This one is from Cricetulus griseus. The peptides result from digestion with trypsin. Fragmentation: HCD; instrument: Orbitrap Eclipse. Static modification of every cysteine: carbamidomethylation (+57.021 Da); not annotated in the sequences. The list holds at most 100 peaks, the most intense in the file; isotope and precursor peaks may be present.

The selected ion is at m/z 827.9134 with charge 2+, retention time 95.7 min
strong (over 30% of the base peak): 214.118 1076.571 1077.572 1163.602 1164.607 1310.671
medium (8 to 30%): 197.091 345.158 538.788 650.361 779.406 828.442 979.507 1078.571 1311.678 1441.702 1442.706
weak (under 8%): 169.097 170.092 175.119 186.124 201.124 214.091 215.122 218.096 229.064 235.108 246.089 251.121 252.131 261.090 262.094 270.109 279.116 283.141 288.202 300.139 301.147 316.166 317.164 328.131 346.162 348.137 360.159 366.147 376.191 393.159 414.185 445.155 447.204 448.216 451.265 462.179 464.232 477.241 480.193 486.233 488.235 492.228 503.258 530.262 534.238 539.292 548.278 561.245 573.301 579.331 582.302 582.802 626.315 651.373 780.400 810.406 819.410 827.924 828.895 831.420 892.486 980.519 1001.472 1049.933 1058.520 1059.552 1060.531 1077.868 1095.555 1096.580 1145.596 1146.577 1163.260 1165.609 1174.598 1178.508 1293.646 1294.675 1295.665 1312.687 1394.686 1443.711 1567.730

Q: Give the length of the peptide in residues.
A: A total of 14 residues.

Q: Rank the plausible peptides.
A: VNMFSPSLEAQYIR
Estimated probability: 99%

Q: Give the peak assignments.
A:
ion	m/z
y9	1076.57
b2	214.12
y10	1163.60
y9 iso1	1077.57
y10 iso1	1164.61
y11	1310.67
b3	345.16
y11 iso1	1311.68
y5	650.36
y9(2+)	538.79
y12 iso1	1442.71
y9 iso2	1078.57
y12	1441.70
y6	779.41
b2-NH3	197.09
y10 iso2	1165.61
int NM	246.09
y1	175.12
y7	892.49
int MF-CO	251.12
int SL	201.12
b2 iso1	215.12
y9(2+) iso1	539.29
y11 iso2	1312.69
int NMF	393.16
y10(2+)	582.30
b3-NH3	328.13
int NM-CO	218.10
y3	451.27
int MF	279.12
int MFS-H2O	348.14
int FS	235.11
b3 iso1	346.16
a4	464.23
b4	492.23
int NMFS	480.19
a2	186.12
y10(2+) iso1	582.80
int MFS	366.15
y12 iso2	1443.71
a3	317.16
b5-H2O	561.25
y10-H2O(2+)	573.30
y10-NH3	1146.58
y10-H2O	1145.60
y9-NH3	1059.55
y11-NH3	1293.65
y2	288.20
int PSLEAQ	626.32

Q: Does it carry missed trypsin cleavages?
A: The peptide contains none.